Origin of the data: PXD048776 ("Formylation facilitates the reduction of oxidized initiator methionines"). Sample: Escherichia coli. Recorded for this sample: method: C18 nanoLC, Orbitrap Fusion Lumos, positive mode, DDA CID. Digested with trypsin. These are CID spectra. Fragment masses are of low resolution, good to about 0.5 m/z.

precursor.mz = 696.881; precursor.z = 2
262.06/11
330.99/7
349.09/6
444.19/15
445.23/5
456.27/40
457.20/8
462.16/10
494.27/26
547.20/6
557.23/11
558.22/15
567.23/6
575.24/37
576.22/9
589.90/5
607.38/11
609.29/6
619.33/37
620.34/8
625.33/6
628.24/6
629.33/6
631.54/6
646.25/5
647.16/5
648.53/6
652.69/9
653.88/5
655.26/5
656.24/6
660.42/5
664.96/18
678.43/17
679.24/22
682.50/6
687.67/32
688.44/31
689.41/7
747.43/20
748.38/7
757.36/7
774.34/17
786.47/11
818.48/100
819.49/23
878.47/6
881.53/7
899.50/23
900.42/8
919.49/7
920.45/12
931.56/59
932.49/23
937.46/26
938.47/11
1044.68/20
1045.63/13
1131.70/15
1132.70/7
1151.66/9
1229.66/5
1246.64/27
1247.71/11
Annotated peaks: y4+ = 456.27, y5+ = 619.33, y6+ = 747.43, y7+ = 818.48, y8+ = 931.56, y9+ = 1044.68, y10+ = 1131.70, b2+ = 262.06, b3+ = 349.09, b4+ = 462.16, b5+ = 575.24, b6+ = 646.25, b7+ = 774.34, b8+ = 937.46, b11+ = 1246.64, b3-H2O+ = 330.99, b4-H2O+ = 444.19, b5-H2O+ = 557.23, b5-NH3+ = 558.22, b6-H2O+ = 628.24, b6-NH3+ = 629.33, b7-NH3+ = 757.36, b8-H2O+ = 919.49, b8-NH3+ = 920.45, b11-NH3+ = 1229.66, a5+ = 547.20, parent-H2O++ = 687.67, y4+ isotope = 457.20, b5+ isotope = 576.22, y5+ isotope = 620.34, y6+ isotope = 748.38, y7+ isotope = 819.49, y8+ isotope = 932.49, b8+ isotope = 938.47, y9+ isotope = 1045.63, y10+ isotope = 1132.70, b11+ isotope = 1247.71
Call: M(ox)NSLIAQYPLVK (prob. 99%)
Modified residues: oxidation on M1; Chemical formula: C63H105N15O18S; Matched intensity: 71%; Bonds covered: 8 of 11; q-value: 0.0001; From protein: D-serine dehydratase (dsdA, Q8XCK5); Position in protein: 6-17; Taxon: Escherichia coli